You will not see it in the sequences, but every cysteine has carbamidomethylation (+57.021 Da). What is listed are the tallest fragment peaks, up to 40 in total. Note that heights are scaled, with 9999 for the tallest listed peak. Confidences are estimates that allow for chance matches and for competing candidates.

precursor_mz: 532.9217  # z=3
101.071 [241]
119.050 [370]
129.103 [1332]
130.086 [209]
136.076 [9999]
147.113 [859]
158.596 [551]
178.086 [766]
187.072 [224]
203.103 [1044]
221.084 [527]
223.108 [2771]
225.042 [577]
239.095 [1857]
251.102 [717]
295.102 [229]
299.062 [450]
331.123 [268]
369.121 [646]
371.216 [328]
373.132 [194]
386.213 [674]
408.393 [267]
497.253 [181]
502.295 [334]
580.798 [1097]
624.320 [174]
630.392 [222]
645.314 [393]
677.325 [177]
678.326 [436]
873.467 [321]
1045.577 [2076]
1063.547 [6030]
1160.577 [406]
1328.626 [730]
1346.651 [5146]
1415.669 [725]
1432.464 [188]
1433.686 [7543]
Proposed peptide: YSGEDATDQKNLQK
ID confidence: high
Chemical formula: C66H105N19O27; Monoisotopic mass: 1595.7427 Da; Backbone bonds with an ion: 9 of 13; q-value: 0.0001; Protein: dITP/XTP pyrophosphatase (rdgB, Q8XCU5); Residues: 88-101; Taxon: Escherichia coli; Measured neutral mass: 1595.743 Da; Order taken from the database: A6-T7, D8-Q9, N11-Q13
Peak labels:
y1 +K: 147.113
y4 +NLQ: 502.295
y5 +K: 630.392
y7 +DQ: 873.467
y9 +AT: 1045.577
y10 +D: 1160.577
y10²⁺: 580.798
y11²⁺ +E: 645.314
y12 +G: 1346.651
y13 +S: 1433.686
b2 +YS: 251.102
y1-H2O: 129.103
y1-NH3: 130.086
y6-NH3²⁺: 371.216
y12-H2O: 1328.626
y13-H2O: 1415.669
a2: 223.108
int. GE: 187.072
int. GEDA: 373.132
immonium Q: 101.071
immonium Y: 136.076

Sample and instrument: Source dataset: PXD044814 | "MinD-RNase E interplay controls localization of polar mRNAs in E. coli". organism=Escherichia coli. The study asks which proteins localize E. coli mRNAs to the cell poles. Polar transcripts tagged with MS2 binding sites, or an untagged binding-site control, were expressed in a minicell-producing strain. Proteins bound to MS2-GFP were pulled down from purified minicells with anti-GFP and identified by LC-MS/MS. Experimental condition: strain: chi1488 (minicell-producing); material: minicells (cell poles); extract: anti-GFP pull-down of MS2-GFP-bound RNA, on-bead tryptic digest. For digestion, trypsin was used. Which instrument? Q Exactive Plus. Multiply charged fragments may be listed at their singly charged m/z, since the data were charge-deconvoluted.